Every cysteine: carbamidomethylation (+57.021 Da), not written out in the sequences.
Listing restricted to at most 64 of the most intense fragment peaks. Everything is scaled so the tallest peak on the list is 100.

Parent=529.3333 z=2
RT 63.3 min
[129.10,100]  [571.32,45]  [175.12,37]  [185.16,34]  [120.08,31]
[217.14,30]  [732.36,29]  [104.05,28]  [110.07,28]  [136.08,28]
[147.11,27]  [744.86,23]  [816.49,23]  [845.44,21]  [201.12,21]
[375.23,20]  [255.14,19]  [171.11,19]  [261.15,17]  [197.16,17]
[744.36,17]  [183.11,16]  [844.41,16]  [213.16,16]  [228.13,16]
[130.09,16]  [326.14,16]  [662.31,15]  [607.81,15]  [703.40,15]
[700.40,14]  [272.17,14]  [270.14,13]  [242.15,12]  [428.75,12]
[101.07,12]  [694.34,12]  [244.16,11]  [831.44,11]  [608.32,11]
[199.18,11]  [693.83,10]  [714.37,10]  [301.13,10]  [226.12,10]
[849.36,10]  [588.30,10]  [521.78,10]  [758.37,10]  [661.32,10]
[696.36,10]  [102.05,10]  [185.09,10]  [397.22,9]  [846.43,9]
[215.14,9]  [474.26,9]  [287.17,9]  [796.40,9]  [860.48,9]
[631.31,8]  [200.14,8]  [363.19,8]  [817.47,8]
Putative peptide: KIISLLENK
ID confidence: 0.90
Modified residues: none; Formula: C48H88N12O14; Calculated monoisotopic mass: 1056.6543 Da; Share of listed intensity explained: 19%; Measured neutral mass: 1056.652 Da
Peak assignments: y1-H2O at 129.10, y1 at 147.11, y7 at 816.49, y2 at 261.15, y1-NH3 at 130.09, y6 at 703.40, imm(E) at 102.05

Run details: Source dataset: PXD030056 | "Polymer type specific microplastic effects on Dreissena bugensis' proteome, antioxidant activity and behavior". Sampled organism(s): Dreissena rostriformis bugensis. Sample conditions: material: digestive gland. The protease used was trypsin. The mass spectrometer used for acquisition was Q Exactive HF-X.